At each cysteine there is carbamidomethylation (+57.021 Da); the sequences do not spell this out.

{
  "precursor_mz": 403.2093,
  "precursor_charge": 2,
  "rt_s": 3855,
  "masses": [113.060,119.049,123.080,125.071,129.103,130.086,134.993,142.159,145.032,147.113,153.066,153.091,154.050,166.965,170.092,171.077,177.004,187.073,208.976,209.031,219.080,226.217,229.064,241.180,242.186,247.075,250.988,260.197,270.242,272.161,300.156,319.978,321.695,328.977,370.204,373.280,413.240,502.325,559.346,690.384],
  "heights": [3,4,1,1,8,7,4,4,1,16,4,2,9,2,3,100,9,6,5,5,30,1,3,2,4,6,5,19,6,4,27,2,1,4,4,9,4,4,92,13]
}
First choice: N[Deamidated]MGEILK (confidence 0.99)
Modifications: deamidation on N1; Chemical formula: C34H60N8O12S; Calculated mass: 804.4051 Da; Backbone bonds with an ion: 6 of 6; Species: Homo sapiens; Measured neutral mass: 804.404 Da
Peak annotations: 129.103 [y1-H2O], 130.086 [y1-NH3], 147.113 [y1], 187.073 [internal GE], 219.080 [a2], 229.064 [b2-H2O], 242.186 [y2-H2O], 247.075 [b2], 260.197 [y2], 300.156 [internal GEI], 373.280 [y3], 413.240 [internal GEIL], 502.325 [y4], 559.346 [y5], 690.384 [y6]

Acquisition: The sample is from Homo sapiens. The enzyme used for digestion was trypsin. Peptides were fragmented with HCD.